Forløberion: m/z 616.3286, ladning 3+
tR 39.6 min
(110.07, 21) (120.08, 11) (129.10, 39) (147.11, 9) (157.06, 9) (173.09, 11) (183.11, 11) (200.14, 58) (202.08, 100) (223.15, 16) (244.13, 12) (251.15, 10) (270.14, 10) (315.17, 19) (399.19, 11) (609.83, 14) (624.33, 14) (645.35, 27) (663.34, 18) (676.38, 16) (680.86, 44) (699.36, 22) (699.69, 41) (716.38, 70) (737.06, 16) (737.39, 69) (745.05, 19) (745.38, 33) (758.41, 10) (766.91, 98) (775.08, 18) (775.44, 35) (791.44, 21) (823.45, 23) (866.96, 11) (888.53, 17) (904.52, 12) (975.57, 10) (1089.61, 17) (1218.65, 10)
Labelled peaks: [(147.11, "y1"), (663.34, "y6"), (791.44, "y7"), (904.52, "y8"), (975.57, "y9"), (1089.61, "y10"), (1218.65, "y11"), (609.83, "y11 2+"), (645.35, "y12 2+"), (680.86, "y13 2+"), (716.38, "y14 2+"), (766.91, "y15 2+"), (823.45, "y16 2+"), (202.08, "b2"), (315.17, "b3"), (129.10, "y1-H2O"), (200.14, "y2-H2O"), (399.19, "b4-NH3"), (173.09, "internal TA"), (244.13, "internal TAA")]
Interpretation: SNITAAAENAIKSWATAK
Probability correct: 0.99
Close rivals: -
Monoisotopic mass: 1845.9585 Da
Share of listed intensity explained: 60%
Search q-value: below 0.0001
From protein: Peptidase M16 domain protein (Amuc_0576, B2UPD6)
Residues: 366-383
Observed mass: 1845.964 Da
Residues whose order the peaks leave open: S1-N2, S13-A17

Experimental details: The sample was sourced from Akkermansia muciniphila ATCC BAA-835. Sample conditions: strain: MucT (ATCC BAA-835); material: cells; medium: basal medium; treatment: vehicle control; time: 21 h. For digestion, trypsin was used. Measured on Orbitrap Exploris 480 (HCD).